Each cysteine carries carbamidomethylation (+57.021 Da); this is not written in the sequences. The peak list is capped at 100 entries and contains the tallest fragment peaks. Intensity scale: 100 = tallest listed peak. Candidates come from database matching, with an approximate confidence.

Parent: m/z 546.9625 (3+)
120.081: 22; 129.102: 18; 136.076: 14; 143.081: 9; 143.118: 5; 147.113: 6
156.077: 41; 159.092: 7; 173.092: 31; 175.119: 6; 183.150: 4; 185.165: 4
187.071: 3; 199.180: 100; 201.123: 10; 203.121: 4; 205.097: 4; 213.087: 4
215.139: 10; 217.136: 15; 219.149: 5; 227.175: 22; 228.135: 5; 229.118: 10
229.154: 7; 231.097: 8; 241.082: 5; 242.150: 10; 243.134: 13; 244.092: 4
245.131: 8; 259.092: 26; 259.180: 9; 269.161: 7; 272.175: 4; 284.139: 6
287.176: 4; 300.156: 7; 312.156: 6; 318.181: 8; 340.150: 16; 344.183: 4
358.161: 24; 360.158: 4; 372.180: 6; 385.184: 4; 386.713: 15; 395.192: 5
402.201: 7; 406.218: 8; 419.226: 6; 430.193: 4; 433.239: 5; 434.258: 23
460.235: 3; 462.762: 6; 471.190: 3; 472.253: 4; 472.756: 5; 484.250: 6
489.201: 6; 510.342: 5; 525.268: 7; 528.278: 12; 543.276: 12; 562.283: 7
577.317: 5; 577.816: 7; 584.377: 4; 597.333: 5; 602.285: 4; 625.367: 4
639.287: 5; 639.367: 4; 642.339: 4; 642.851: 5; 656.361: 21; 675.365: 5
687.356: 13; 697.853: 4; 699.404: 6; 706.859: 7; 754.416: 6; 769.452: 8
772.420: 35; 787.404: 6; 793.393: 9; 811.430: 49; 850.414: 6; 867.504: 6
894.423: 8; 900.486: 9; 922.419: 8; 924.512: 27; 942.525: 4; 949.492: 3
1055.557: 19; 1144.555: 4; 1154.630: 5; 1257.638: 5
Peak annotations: 156.077 y1+ +H, 269.161 y2+ +I, 510.342 y4+ +KL, 625.367 y5+ +D, 754.416 y6+ +E, 811.430 y7+ +G, 406.218 y7++, 924.512 y8+ +I, 462.762 y8++, 1055.557 y9+ +M, 528.278 y9++, 1154.630 y10+ +V, 577.816 y10++, 642.339 y11++ +E, 706.859 y12++ +E, 227.175 b2+ +LI, 1257.638 b11+, 697.853 y12-H2O++, 199.180 a2+, 300.156 IGE internal, 340.150 EEV-H2O internal, 358.161 EEV internal, 360.158 EVM internal, 430.193 GEDK internal, 489.201 EEVM internal
Top hit: LIEEVMIGEDKLIH - 0.99
Calculated mass: 1637.8698 Da
Precursor mass error: -2.5 ppm
Explained intensity: 39%
Cleavages seen: 12 of 13
Protein match: T-complex protein 1 subunit beta (CCT2, P78371)
Precursor neutral mass: 1637.866 Da
Residues the ladder does not order: none

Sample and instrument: The sample analysed here came from Homo sapiens. Fragmentation type: HCD.